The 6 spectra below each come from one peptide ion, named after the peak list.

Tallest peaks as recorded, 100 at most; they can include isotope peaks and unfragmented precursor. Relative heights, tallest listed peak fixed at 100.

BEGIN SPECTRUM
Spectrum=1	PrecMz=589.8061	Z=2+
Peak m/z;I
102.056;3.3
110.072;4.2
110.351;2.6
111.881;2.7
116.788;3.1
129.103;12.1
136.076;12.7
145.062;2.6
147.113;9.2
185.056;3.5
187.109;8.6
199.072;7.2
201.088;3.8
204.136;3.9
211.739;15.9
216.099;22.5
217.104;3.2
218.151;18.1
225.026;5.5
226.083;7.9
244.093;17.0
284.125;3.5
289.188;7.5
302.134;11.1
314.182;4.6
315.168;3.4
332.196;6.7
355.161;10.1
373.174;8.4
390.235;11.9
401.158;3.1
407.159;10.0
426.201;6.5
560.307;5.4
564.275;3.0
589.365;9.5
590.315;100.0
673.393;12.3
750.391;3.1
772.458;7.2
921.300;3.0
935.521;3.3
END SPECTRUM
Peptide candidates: {"NEYVLDIQGK": "firm"}
Peaks accounted for: 147.113 y1, 204.136 y2, 332.196 y3, 560.307 y5, 673.393 y6, 772.458 y7, 935.521 y8, 244.093 b2, 407.159 b3, 129.103 y1-18, 187.109 y2-17, 314.182 y3-18, 315.168 y3-17, 226.083 b2-18, 216.099 a2, 102.056 immonium E, 136.076 immonium Y, 217.104 a2+i

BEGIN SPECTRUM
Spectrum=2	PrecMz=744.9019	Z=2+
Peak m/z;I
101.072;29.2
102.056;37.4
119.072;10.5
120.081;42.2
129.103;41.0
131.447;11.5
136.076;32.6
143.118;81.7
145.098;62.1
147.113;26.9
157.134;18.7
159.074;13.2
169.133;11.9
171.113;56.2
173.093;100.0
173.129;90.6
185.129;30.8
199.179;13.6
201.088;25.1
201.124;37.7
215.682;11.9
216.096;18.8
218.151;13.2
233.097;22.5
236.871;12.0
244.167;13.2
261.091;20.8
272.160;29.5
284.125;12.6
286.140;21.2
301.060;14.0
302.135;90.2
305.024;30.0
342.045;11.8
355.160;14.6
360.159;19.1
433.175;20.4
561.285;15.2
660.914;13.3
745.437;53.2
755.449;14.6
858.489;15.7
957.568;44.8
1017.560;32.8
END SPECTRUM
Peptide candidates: {"TAEMIVAIIEEAAK": "good"}
Peaks accounted for: 147.113 y1, 218.151 y2, 173.093 b2, 302.135 b3, 433.175 b4, 129.103 y1-18, 201.124 y2-17, 272.160 y3-17, 284.125 b3-18, 145.098 a2, 102.056 immonium E

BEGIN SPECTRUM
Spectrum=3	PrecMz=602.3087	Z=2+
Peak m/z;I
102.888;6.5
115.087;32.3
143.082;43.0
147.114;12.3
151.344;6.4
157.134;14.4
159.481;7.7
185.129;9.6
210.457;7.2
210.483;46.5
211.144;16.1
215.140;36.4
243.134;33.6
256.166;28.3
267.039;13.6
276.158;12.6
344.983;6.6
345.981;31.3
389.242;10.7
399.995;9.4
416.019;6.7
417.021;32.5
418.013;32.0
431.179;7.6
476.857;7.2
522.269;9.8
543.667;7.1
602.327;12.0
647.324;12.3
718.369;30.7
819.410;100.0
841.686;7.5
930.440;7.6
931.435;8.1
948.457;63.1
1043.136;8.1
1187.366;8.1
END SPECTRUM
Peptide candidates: {"AALETAEEIEK": "firm"}
Peaks accounted for: 147.114 y1, 276.158 y2, 389.242 y3, 647.324 y5, 718.369 y6, 819.410 y7, 948.457 y8, 143.082 b2, 256.166 b3, 930.440 y8-18, 931.435 y8-17, 522.269 y9-18^2, 115.087 a2, 157.134 int AL-28, 185.129 int AL, 215.140 int LE-28, 243.134 int LE, 431.179 int ETAE

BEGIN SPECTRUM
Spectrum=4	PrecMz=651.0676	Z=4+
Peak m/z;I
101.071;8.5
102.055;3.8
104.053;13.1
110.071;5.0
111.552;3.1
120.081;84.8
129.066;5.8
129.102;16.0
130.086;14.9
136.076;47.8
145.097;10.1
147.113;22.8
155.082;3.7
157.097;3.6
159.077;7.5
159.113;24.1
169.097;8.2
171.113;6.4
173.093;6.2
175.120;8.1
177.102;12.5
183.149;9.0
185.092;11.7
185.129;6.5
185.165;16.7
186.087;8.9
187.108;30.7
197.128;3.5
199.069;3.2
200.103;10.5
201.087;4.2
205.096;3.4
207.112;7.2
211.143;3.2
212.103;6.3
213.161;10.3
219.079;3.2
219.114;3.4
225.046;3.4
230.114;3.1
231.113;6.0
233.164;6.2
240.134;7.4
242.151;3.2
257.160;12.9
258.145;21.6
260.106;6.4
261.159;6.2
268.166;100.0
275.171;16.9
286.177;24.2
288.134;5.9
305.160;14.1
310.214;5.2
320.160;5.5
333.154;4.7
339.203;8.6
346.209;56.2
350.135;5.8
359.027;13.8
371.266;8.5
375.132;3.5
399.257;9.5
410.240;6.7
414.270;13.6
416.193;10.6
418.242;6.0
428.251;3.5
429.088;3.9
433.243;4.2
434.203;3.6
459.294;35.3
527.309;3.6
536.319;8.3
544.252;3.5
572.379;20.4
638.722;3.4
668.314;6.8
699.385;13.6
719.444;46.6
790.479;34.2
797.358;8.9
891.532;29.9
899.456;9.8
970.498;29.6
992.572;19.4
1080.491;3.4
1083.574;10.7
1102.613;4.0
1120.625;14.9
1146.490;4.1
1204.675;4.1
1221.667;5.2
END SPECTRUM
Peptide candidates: {"M(ox)VHNGIEYADMQLIAEAYTFLR": "good"}
Peaks accounted for: 175.120 y1, 536.319 y4, 699.385 y5, 899.456 y7, 970.498 y8, 1083.574 y9, 668.314 b6, 797.358 b7, 1146.490 b10, 418.242 y3-17, 219.114 a2, 350.135 int YAD, 375.132 int DMQ, 101.071 immonium Q, 102.055 immonium E, 104.053 immonium M, 110.071 immonium H, 120.081 immonium F, 136.076 immonium Y

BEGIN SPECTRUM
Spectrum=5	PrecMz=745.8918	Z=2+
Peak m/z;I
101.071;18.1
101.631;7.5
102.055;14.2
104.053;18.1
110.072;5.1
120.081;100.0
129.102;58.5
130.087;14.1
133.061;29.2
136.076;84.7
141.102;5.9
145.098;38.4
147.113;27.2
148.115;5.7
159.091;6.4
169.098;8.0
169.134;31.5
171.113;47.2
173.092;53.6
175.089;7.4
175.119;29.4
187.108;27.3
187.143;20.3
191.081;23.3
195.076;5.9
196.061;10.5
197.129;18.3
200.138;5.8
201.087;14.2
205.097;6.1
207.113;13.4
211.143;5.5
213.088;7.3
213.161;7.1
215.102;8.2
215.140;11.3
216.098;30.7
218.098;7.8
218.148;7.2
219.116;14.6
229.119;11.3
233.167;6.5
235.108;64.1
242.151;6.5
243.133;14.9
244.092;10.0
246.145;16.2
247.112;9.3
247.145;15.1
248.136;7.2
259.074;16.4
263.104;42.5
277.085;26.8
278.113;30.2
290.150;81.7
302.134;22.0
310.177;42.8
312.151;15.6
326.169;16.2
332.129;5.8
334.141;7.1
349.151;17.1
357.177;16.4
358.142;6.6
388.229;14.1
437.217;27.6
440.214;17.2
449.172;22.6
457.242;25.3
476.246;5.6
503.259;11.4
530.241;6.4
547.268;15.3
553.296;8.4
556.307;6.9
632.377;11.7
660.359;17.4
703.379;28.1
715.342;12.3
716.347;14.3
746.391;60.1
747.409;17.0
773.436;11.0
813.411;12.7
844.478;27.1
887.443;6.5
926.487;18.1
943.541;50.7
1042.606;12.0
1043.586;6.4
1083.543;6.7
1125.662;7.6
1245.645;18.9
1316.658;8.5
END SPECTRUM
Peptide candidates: {"TAEM(ox)VVAIIEEAAK": "firm"}
Peaks accounted for: 147.113 y1, 218.148 y2, 547.268 y5, 660.359 y6, 773.436 y7, 844.478 y8, 943.541 y9, 1042.606 y10, 173.092 b2, 302.134 b3, 449.172 b4, 129.102 y1-18, 130.087 y1-17, 200.138 y2-18, 530.241 y5-17, 813.411 b8-18, 926.487 b9-18, 145.098 a2, 102.055 immonium E, 104.053 immonium M, 148.115 y1+i

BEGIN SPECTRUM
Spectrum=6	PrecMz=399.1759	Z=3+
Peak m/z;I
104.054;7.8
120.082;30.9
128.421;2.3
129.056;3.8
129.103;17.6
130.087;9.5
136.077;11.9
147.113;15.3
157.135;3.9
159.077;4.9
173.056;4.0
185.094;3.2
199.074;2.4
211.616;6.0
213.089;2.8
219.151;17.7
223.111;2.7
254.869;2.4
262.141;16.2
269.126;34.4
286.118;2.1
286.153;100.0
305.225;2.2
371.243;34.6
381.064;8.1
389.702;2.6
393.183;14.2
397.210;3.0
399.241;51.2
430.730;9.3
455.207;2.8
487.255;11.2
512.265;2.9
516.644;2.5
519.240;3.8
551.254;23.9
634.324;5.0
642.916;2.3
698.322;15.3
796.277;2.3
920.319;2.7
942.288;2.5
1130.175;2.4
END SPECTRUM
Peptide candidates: {"ALTETDGDMDK": "good"}
Peaks accounted for: 147.113 y1, 262.141 y2, 393.183 y3, 129.103 y1-18, 130.087 y1-17, 397.210 b4-18, 157.135 a2, 104.054 immonium M

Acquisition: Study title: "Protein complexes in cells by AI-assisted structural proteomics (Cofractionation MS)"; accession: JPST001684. Sample from Bacillus subtilis subsp. subtilis str. 168. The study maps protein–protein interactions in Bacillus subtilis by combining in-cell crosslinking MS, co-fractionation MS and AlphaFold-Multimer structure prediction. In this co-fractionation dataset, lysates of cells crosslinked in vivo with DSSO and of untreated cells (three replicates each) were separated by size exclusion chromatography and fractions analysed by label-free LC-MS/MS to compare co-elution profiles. The proteins underwent trypsin digestion. The mass spectrometer used for acquisition was Q Exactive.